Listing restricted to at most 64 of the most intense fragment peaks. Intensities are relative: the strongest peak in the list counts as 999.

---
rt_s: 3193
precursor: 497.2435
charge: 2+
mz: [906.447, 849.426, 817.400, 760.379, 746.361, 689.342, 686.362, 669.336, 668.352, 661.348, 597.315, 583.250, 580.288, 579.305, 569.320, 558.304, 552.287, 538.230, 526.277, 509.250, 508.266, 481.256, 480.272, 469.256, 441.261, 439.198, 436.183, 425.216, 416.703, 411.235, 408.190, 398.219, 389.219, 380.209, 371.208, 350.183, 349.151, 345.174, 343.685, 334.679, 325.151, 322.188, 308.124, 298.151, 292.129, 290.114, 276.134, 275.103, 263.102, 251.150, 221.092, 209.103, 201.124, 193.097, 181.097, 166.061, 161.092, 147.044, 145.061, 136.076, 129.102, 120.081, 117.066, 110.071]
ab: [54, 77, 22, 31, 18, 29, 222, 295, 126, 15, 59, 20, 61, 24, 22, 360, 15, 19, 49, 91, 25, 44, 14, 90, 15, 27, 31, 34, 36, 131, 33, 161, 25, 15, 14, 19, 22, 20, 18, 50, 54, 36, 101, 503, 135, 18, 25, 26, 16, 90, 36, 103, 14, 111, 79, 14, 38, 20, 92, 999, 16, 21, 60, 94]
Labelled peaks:
| m/z | ion |
|---|---|
| 161.092 | y2 |
| 298.151 | y3 |
| 411.235 | y4 |
| 558.304 | y5 |
| 686.362 | y6 |
| 343.685 | y6++ |
| 849.426 | y7 |
| 425.216 | y7++ |
| 906.447 | y8 |
| 145.061 | b2 |
| 308.124 | b3 |
| 436.183 | b4 |
| 583.250 | b5 |
| 669.336 | y6-NH3 |
| 416.703 | y7-NH3++ |
| 290.114 | b3-H2O |
| 117.066 | a2 |
| 408.190 | a4 |
| 193.097 | GY-CO internal |
| 209.103 | HA internal |
| 221.092 | GY internal |
| 251.150 | IH internal |
| 276.134 | QF internal |
| 292.129 | YQ internal |
| 322.188 | IHA internal |
| 349.151 | GYQ internal |
| 389.219 | QFI internal |
| 398.219 | FIH internal |
| 439.198 | YQF internal |
| 469.256 | FIHA internal |
| 526.277 | QFIH internal |
| 110.071 | imm. H |
| 120.081 | imm. F |
| 136.076 | imm. Y |
Proposed peptides:
1) SGYQFIHAA (99%)
Mods: none
Chemical formula: C46H64N12O13
Precursor mass error: +0.9 ppm
Backbone bonds with an ion: 7 of 8
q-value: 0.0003
Source protein: Aryl hydrocarbon receptor (AHR, P35869)
Taxon: Homo sapiens
Observed mass: 992.472 Da
Residues whose order the peaks leave open: none

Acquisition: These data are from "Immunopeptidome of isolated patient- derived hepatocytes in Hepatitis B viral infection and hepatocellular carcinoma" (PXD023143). The sample derives from Homo sapiens. Conditions of this sample: extract: HLA-I bound peptides (immunoprecipitation). Digestion protocol: none (no protease). These are HCD spectra acquired on Orbitrap Fusion Lumos.